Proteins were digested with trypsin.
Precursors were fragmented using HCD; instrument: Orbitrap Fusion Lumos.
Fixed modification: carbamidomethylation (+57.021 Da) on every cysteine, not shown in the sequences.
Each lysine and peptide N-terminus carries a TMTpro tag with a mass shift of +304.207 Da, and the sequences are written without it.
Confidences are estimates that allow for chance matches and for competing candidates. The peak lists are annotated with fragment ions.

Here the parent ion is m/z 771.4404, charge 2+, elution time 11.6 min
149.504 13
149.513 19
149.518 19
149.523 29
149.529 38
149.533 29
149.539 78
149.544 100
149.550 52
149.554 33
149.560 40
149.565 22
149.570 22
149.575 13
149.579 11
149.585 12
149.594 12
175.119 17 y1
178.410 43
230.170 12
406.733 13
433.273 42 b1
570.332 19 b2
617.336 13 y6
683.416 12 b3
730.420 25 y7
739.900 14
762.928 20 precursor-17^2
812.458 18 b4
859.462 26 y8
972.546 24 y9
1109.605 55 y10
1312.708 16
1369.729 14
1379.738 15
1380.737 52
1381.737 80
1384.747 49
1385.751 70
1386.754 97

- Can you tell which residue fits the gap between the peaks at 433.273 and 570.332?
  gap=137.059; residue=histidine (H); residue mass=137.059

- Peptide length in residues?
  11 residues.

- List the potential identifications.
  QHLEITGGQVR (very strong)